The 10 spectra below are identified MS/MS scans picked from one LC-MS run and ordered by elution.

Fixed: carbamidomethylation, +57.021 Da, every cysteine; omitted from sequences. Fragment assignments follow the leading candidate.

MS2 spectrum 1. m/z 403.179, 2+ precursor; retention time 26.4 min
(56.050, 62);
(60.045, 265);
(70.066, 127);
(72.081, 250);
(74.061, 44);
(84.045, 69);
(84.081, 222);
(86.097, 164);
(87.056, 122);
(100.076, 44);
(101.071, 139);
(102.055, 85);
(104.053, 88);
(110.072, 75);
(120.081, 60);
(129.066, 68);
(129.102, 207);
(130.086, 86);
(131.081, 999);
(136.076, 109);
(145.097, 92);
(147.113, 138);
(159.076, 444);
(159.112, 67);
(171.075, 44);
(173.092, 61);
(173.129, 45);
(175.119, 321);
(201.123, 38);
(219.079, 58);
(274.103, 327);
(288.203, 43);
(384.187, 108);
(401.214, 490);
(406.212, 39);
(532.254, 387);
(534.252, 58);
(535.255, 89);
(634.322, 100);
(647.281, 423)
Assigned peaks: 175.119 -> y1, 401.214 -> y3, 532.254 -> y4, 647.281 -> y5, 159.076 -> b2, 274.103 -> b3, 384.187 -> y3-NH3, 60.045 -> a1, 131.081 -> a2, 70.066 -> P immonium, 84.045 -> E-H2O immonium, 102.055 -> E immonium, 104.053 -> M immonium
Suggested sequence: SADMPER [almost certain]
Modifications: none; Explained intensity: 62%; Protein: Myosin phosphatase Rho-interacting protein (Mprip, Q5SWZ5); Position in protein: 1135-1141; Protein's organism: Mus musculus; Residues the ladder does not order: S1-A2, P5-E6

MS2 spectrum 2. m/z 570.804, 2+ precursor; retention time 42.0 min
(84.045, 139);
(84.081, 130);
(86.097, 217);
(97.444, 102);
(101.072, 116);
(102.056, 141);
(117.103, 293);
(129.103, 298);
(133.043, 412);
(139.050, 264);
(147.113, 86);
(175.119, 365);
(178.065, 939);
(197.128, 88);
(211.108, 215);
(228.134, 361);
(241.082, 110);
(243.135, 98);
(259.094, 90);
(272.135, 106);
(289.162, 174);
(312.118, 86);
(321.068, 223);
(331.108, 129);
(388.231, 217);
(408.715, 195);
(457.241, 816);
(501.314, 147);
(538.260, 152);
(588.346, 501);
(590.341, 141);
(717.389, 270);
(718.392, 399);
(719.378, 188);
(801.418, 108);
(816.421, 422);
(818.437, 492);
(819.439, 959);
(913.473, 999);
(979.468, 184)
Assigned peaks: 175.119 -> y1, 816.421 -> y7, 408.715 -> y7 2+, 913.473 -> y8, 457.241 -> y8 2+, 228.134 -> b2, 211.108 -> b2-NH3, 84.045 -> E-H2O immonium, 101.072 -> Q immonium, 102.056 -> E immonium
Suggested sequence: VQPPSEVTQR [highly likely]
Modifications: none; Explained intensity: 33%; Protein: Arf-GAP with SH3 domain, ANK repeat and PH domain-containing protein 1 (Asap1, Q9QWY8); Position in protein: 1029-1038; Protein's organism: Mus musculus; Residues the ladder does not order: V1-Q2, P4-Q9
Probable co-eluting peptide: CCTESLVNR (2+, m/z 569.75): 289.162 -> y2, 321.068 -> b2, 388.231 -> y3, 501.314 -> y4, 588.346 -> y5, 717.389 -> y6, 818.437 -> y7

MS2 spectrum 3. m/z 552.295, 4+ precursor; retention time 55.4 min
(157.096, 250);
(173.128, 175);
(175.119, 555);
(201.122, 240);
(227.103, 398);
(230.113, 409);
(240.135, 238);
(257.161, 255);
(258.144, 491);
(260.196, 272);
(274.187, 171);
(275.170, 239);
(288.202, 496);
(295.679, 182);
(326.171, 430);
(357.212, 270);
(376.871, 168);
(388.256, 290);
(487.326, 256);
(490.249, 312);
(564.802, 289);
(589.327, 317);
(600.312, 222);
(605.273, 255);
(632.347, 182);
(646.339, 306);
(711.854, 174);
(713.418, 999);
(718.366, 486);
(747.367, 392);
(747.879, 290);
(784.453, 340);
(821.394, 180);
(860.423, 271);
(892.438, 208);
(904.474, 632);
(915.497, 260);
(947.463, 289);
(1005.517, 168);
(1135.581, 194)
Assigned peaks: 275.170 -> y2, 388.256 -> y3, 487.326 -> y4, 713.418 -> y6, 357.212 -> y6 2+, 784.453 -> y7, 915.497 -> y8, 1135.581 -> y10, 295.679 -> b5 2+, 564.802 -> b11 2+, 376.871 -> b11 3+, 646.339 -> b12 2+, 711.854 -> b13 2+, 747.367 -> b14 2+, 860.423 -> b16 2+, 257.161 -> y2-H2O, 258.144 -> y2-NH3, 157.096 -> int VG, 227.103 -> int PE, 326.171 -> int PEV
Suggested sequence: KRPHASVGTHGYMAPEVLQK [highly likely]
Modifications: none; Explained intensity: 51%; Protein: Beta-adrenergic receptor kinase 1 (Grk2, Q99MK8); Position in protein: 345-364; Protein's organism: Mus musculus; Residues the ladder does not order: K1-A5, S6-H10, P15-E16, Q19-K20

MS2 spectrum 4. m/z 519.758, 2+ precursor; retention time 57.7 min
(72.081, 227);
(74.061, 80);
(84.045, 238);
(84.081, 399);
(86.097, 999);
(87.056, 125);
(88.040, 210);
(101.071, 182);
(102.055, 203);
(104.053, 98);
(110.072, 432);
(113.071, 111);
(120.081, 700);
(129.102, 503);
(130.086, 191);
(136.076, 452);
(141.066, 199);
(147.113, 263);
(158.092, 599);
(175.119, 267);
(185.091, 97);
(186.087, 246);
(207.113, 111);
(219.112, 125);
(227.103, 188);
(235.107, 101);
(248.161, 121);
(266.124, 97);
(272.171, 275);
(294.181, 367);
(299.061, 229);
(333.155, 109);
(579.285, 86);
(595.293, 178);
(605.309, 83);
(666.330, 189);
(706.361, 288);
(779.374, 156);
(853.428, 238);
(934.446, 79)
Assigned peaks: 147.113 -> y1, 248.161 -> y2, 605.309 -> y5, 706.361 -> y6, 853.428 -> y7, 186.087 -> b2, 333.155 -> b3, 129.102 -> y1-H2O, 130.086 -> y1-NH3, 87.056 -> a1, 158.092 -> a2, 72.081 -> V immonium, 74.061 -> T immonium, 84.045 -> E-H2O immonium, 84.081 -> K-NH3 immonium, 102.055 -> E immonium, 120.081 -> F immonium
Suggested sequence: NAFTEEVTK [almost certain]
Modifications: none; Explained intensity: 47%; Protein: Dehydrogenase/reductase SDR family member 7 (Dhrs7, Q9CXR1); Position in protein: 244-252; Protein's organism: Mus musculus; Residues the ladder does not order: N1-A2, E5-V7

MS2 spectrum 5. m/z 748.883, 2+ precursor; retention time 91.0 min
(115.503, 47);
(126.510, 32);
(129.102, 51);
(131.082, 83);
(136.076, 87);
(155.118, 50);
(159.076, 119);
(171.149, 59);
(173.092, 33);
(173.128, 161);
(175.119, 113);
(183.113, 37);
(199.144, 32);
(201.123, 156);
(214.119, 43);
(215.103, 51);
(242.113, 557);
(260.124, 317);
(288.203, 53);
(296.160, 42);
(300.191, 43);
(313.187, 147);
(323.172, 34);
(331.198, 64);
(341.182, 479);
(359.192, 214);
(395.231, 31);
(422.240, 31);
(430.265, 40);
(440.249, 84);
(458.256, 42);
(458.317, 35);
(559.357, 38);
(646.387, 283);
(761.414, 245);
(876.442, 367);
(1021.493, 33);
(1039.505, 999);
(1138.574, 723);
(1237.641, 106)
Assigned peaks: 175.119 -> y1, 288.203 -> y2, 559.357 -> y5, 646.387 -> y6, 761.414 -> y7, 876.442 -> y8, 1039.505 -> y9, 1138.574 -> y10, 1237.641 -> y11, 159.076 -> b2, 260.124 -> b3, 359.192 -> b4, 458.256 -> b5, 1021.493 -> y9-H2O, 242.113 -> b3-H2O, 341.182 -> b4-H2O, 440.249 -> b5-H2O, 131.082 -> a2, 331.198 -> a4, 430.265 -> a5, 171.149 -> int VV-CO, 173.092 -> int AT, 173.128 -> int TV-CO, 183.113 -> int TV-H2O, 199.144 -> int VV, 201.123 -> int TV, 300.191 -> int TVV, 136.076 -> Y immonium
Suggested sequence: SATVVYDDSTGLIR [almost certain]
Modifications: none; Explained intensity: 90%; Protein: Glutamate receptor ionotropic, kainate 3 (Grik3, B1AS29); Position in protein: 174-187; Protein's organism: Mus musculus; Residues the ladder does not order: S1-A2, T10-L12

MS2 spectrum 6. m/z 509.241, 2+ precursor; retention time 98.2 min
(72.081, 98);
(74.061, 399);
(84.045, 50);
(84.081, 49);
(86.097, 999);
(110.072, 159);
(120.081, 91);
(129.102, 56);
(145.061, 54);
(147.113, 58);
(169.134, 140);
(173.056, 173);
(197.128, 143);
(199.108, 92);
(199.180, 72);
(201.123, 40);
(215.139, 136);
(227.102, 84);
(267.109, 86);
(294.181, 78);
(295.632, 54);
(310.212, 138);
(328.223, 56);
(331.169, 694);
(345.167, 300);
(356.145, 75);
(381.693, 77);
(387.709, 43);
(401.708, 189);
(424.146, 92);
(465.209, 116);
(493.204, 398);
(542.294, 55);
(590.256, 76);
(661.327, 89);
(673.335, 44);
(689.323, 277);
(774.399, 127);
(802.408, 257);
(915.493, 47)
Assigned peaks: 147.113 -> y1, 294.181 -> y2, 542.294 -> y4, 673.335 -> y5, 173.056 -> b2, 129.102 -> y1-H2O, 145.061 -> a2, 74.061 -> T immonium, 84.081 -> K-NH3 immonium, 120.081 -> F immonium
Suggested sequence: DGATMTFFK [highly likely]
Modifications: none; Explained intensity: 17%; Residues the ladder does not order: D1-G2, A3-T4, T6-F7

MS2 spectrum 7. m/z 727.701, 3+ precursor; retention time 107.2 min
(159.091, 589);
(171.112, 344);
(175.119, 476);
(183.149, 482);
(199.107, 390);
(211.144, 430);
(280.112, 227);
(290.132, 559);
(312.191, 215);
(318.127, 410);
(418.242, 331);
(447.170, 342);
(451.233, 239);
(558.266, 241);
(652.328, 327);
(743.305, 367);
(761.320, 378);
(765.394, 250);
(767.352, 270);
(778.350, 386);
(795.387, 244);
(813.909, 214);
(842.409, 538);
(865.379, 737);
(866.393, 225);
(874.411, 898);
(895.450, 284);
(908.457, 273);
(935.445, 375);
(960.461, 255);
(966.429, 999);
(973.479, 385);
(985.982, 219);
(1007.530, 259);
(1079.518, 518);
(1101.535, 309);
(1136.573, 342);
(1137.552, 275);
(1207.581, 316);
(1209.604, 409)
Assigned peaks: 652.328 -> y5, 767.352 -> y6, 895.450 -> y7, 1209.604 -> y11, 813.909 -> y16 2+, 842.409 -> y17 2+, 935.445 -> y18 2+, 985.982 -> y19 2+, 211.144 -> b2, 312.191 -> b3, 765.394 -> b16 2+, 183.149 -> a2, 159.091 -> W immonium
Suggested sequence: LPTWGTGTSAGSGLKDFTQEK [highly likely]
Modifications: none; Explained intensity: 30%; Protein: Period circadian protein homolog 1 (Per1, O35973); Position in protein: 275-295; Protein's organism: Mus musculus; Residues the ladder does not order: L1-P2, T6-A10, G11-L14, F17-K21

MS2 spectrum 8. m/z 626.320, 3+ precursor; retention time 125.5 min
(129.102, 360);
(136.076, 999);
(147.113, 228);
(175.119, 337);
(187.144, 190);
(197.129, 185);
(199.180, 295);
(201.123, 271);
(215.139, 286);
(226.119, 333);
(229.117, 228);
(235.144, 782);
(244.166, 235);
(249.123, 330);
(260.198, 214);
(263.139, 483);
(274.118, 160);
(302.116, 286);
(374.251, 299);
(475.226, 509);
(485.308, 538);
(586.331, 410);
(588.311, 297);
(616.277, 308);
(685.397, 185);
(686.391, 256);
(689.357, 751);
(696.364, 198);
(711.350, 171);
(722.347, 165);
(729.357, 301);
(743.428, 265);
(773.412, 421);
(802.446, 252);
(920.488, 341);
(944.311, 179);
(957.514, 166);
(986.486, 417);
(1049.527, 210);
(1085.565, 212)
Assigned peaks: 147.113 -> y1, 260.198 -> y2, 485.308 -> y4, 686.391 -> y6, 773.412 -> y7, 920.488 -> y8, 1049.527 -> y9, 616.277 -> b6, 729.357 -> b7, 129.102 -> y1-H2O, 711.350 -> b7-H2O
Suggested sequence: CSPTVALVEFSSNPQLK [almost certain]
Modifications: only the fixed ones; Explained intensity: 26%; Protein: LIM and calponin homology domains-containing protein 1 (Limch1, Q3UH68); Position in protein: 671-687; Protein's organism: Mus musculus; Residues the ladder does not order: C1-A6, S12-N13, P14-Q15

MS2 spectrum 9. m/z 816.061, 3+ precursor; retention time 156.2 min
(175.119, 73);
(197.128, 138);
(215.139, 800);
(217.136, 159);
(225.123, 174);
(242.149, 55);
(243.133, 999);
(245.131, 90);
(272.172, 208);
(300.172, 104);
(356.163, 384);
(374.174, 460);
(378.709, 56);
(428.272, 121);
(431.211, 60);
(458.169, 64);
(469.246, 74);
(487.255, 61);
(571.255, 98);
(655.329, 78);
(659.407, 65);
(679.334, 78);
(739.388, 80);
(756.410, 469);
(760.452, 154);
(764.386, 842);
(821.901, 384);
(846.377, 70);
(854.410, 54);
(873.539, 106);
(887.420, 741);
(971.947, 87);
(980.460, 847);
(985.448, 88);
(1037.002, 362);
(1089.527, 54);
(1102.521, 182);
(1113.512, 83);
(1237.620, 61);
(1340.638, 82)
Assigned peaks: 175.119 -> y1, 272.172 -> y2, 428.272 -> y3, 756.410 -> y6, 378.709 -> y6 2+, 679.334 -> y11 2+, 764.386 -> y13 2+, 821.901 -> y14 2+, 887.420 -> y15 2+, 980.460 -> y16 2+, 1037.002 -> y17 2+, 1102.521 -> y18 2+, 243.133 -> b2, 374.174 -> b3, 487.255 -> b4, 739.388 -> y6-NH3, 854.410 -> y7-NH3, 985.448 -> y8-NH3, 1113.512 -> y9-NH3, 1340.638 -> y11-NH3, 971.947 -> y16-NH3 2+, 225.123 -> b2-H2O, 356.163 -> b3-H2O, 469.246 -> b4-H2O, 655.329 -> b5-H2O, 215.139 -> a2, 217.136 -> int LM-CO, 242.149 -> int LQ, 245.131 -> int LM, 300.172 -> int LW, 431.211 -> int MLW
Suggested sequence: ELMLWMDGINLQMDAQERPR [almost certain]
Modifications: none; Explained intensity: 91%; Protein: Spectrin beta chain (Sptbn2, Q68FG2); Position in protein: 1918-1937; Protein's organism: Mus musculus; Residues the ladder does not order: E1-L2, G8-I9, N10-D14, A15-E17

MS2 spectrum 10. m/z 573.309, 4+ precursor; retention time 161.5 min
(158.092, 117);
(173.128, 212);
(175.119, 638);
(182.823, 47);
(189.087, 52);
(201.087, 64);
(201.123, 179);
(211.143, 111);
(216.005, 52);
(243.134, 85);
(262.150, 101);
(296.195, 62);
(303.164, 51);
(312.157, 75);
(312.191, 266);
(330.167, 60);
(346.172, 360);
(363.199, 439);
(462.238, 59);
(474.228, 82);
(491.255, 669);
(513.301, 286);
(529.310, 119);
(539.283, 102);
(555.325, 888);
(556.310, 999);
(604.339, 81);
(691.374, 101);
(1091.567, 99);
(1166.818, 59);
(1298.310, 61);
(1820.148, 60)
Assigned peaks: 175.119 -> y1, 262.150 -> y2, 363.199 -> y3, 491.255 -> y4, 604.339 -> y5, 691.374 -> y6, 1091.567 -> y10, 201.123 -> b2, 158.092 -> y1-NH3, 346.172 -> y3-NH3, 474.228 -> y4-NH3, 296.195 -> b3-H2O, 173.128 -> a2, 189.087 -> int TS, 201.087 -> int EA, 243.134 -> int LE, 312.157 -> int SLE-H2O, 330.167 -> int SLE
Suggested sequence: LSLEAEVSELKAELSSLQTSR [highly likely]
Modifications: none; Explained intensity: 52%; Protein: Myosin-14 (Myh14, Q6URW6); Position in protein: 1248-1268; Protein's organism: Mus musculus; Residues the ladder does not order: L1-S2, L3-K11, A12-S15

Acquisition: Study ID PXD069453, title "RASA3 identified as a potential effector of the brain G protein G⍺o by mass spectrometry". The sample under study is from Mus musculus. Experimental condition: material: whole brain lysate immunoprecipitate; treatment: control IgG IP; extract: gel plug in-gel tryptic digest. Peptides were produced with trypsin as the protease. Which instrument and fragmentation? Q Exactive Plus and HCD.